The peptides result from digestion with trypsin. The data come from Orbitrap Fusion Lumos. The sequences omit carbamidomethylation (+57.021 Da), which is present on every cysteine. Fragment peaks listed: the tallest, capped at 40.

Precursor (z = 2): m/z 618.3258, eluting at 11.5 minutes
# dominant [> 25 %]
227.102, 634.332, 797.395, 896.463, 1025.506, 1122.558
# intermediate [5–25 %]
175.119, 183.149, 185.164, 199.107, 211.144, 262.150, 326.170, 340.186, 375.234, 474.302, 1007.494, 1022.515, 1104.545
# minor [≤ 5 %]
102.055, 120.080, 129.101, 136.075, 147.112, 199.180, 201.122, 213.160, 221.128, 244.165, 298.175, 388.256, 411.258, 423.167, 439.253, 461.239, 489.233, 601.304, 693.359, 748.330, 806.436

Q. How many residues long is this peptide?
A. Residues: 10.

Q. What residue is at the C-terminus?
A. Arginine, R.

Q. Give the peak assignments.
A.
175.119,y1+
262.150,y2+
375.234,y3+
474.302,y4+
634.332,y5+
797.395,y6+
896.463,y7+
1025.506,y8+
1122.558,y9+
211.144,b2+
340.186,b3+
439.253,b4+
1007.494,y8-H2O+
1104.545,y9-H2O+
183.149,a2+
411.258,a4+
185.164,int. VI-CO
199.107,int. PE-CO
201.122,int. IS
213.160,int. VI
227.102,int. PE
326.170,int. PEV
423.167,int. VYC
489.233,int. PEVY
748.330,int. PEVYCV
102.055,Imm-E
136.075,Imm-Y

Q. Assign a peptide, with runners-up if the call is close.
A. LPEVYCVISR - 95%

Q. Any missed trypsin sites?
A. No.

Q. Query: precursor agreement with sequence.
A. Referenced to the computed m/z of 618.3263, the error is -0.8 ppm.

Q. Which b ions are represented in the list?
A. b2, b3 and b4.

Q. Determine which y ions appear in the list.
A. y1, y2, y3, y4, y5, y6, y7, y8 and y9.